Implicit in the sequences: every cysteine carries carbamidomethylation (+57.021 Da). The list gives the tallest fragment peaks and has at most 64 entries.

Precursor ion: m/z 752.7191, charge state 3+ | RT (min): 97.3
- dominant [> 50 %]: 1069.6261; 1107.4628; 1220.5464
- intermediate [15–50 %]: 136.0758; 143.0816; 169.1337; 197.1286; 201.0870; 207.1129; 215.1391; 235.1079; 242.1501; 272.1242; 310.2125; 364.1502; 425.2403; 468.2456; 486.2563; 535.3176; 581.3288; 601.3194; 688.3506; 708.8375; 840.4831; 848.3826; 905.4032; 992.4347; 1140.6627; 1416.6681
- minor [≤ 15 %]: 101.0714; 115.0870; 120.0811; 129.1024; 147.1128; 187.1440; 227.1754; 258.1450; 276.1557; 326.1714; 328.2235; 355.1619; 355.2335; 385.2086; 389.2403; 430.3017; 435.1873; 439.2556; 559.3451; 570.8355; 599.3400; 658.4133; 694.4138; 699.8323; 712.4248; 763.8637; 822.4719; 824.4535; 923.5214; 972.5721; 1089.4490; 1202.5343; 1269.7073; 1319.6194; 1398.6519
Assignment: AAELTILQPVIDSGCSPDIEK - secure, 99%
PTMs: only the fixed ones
Formula: C97H162N24O35S
Calculated monoisotopic mass: 2255.1355 Da
Error: -0.0 ppm
Explained intensity: 69%
Species: Stylophora pistillata
Observed mass: 2255.135 Da
Assignments:
* 101.07 = imm(Q)
* 115.09 = a2
* 129.10 = y1-18
* 143.08 = b2
* 147.11 = y1
* 169.13 = int PV-28
* 187.14 = int LT-28
* 197.13 = int PV
* 201.09 = int AE
* 215.14 = int LT
* 227.18 = int IL
* 242.15 = int LQ
* 258.15 = y2-18
* 272.12 = b3
* 276.16 = y2
* 310.21 = int PVI
* 326.17 = int PDI
* 328.22 = int LTI
* 355.23 = int ILQ
* 385.21 = b4
* 389.24 = y3
* 425.24 = int PVID
* 468.25 = b5-18
* 486.26 = b5
* 581.33 = b6-18
* 599.34 = b6
* 601.32 = y5
* 688.35 = y6
* 694.41 = b7-18
* 699.83 = y13-18^2+
* 708.84 = y13^2+
* 712.42 = b7
* 763.86 = y14-18^2+
* 822.47 = b8-18
* 840.48 = b8
* 848.38 = y7
* 905.40 = y8
* 992.43 = y9
* 1089.45 = y10-18
* 1107.46 = y10
* 1202.53 = y11-18
* 1220.55 = y11
* 1319.62 = y12
* 1398.65 = y13-18
* 1416.67 = y13

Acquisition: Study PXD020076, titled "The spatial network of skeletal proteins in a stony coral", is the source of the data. The material is from Stylophora pistillata. Recorded for this sample: material: skeleton (cleaned skeletal powder); treatment: BS3 cross-linking; extract: EDTA-soluble skeletal organic matrix. Digested with trypsin. Measurements were performed with Q Exactive HF as the instrument.